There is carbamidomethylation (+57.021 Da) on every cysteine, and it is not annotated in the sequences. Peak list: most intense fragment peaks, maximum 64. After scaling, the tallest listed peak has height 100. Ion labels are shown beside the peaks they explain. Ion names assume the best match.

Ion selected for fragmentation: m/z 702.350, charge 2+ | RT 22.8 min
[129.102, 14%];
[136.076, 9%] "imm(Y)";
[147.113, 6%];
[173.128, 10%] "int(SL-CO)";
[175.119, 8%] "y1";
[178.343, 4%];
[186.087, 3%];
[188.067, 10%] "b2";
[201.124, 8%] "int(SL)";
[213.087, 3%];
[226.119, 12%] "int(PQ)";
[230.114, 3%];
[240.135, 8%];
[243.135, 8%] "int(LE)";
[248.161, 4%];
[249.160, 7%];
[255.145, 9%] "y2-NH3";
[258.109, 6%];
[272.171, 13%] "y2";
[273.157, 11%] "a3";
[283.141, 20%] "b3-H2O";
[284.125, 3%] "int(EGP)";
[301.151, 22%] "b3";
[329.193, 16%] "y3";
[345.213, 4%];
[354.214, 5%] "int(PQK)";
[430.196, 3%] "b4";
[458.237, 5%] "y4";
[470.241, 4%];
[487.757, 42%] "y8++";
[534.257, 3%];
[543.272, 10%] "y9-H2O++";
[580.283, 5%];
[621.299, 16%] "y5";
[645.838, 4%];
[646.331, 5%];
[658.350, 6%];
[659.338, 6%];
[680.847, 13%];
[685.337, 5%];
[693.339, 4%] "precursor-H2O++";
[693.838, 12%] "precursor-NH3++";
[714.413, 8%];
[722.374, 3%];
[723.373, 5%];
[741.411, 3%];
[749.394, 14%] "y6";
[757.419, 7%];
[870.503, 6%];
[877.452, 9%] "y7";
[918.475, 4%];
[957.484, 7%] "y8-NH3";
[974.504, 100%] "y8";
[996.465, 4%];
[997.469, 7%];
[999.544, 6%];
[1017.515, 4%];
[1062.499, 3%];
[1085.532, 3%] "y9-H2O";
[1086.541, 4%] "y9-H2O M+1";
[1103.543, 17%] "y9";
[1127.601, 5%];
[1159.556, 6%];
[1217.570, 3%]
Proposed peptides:
1. (carb)-GSLEPQKYEGPR (confidence 0.85)
Mods: carbamylation on the N-terminus
Theoretical neutral mass: 1402.6841 Da
Matched intensity: 69%

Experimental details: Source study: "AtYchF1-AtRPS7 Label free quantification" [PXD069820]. Species of origin: Arabidopsis thaliana. Recorded for this sample: material: whole seedlings; time: 11 days old. Proteins were proteolysed with trypsin. Instrument: Orbitrap Fusion Lumos, HCD.